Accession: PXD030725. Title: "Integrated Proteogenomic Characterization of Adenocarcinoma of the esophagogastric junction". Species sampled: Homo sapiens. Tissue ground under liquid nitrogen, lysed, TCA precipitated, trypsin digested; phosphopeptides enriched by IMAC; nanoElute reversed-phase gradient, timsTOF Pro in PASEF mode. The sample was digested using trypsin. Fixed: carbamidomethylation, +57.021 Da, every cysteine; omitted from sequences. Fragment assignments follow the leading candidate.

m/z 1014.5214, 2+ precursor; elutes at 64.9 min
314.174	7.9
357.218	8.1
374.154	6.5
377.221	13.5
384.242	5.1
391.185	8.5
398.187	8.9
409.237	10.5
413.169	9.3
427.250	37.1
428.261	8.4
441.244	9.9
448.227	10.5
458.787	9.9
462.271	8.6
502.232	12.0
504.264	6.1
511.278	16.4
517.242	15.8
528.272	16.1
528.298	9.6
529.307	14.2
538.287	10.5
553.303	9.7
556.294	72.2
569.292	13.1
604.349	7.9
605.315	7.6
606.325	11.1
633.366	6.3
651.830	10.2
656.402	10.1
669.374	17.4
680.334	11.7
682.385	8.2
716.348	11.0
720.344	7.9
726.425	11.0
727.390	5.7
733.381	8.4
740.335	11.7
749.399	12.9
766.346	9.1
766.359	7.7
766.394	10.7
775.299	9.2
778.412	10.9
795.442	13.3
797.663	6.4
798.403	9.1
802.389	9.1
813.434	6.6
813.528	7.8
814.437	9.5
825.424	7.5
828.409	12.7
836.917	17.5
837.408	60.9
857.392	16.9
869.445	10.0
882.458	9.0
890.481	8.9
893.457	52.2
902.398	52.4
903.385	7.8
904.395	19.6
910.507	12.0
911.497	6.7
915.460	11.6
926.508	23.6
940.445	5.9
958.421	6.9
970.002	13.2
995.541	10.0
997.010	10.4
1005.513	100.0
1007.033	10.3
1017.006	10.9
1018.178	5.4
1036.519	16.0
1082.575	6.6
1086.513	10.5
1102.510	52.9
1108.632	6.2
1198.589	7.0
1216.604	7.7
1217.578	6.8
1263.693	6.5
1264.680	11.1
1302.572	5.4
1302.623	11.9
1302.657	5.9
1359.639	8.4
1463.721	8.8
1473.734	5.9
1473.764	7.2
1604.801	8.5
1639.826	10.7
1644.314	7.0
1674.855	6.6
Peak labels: 391.185 = y3, 504.264 = y4, 605.315 = y5, 902.398 = y7, 1102.510 = y9, 1302.623 = y11, 651.830 = y11^2+, 1359.639 = y12, 680.334 = y12^2+, 836.917 = y15^2+, 893.457 = y16^2+, 427.250 = b4, 556.294 = b5, 669.374 = b6, 813.434 = b8, 926.508 = b9, 1263.693 = b12, 374.154 = y3-NH3, 1198.589 = y10-NH3, 828.409 = y15-NH3^2+, 409.237 = b4-H2O, 538.287 = b5-H2O, 995.541 = b10-H2O, 1108.632 = b11-H2O, 528.298 = a5, 1005.513 = precursor-H2O^2+
Peptide: ELIAEIGSLSLHCTIDEK
Assignment confidence: 0.99
Modifications: only the fixed ones
Formula: C87H146N22O31S
Precursor mass error: +1.8 ppm
Intensity explained: 43%
Bond coverage: 13 of 17
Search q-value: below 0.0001
Species: Homo sapiens
Residues whose order the peaks leave open: E1-L2, S10-L11, D16-K18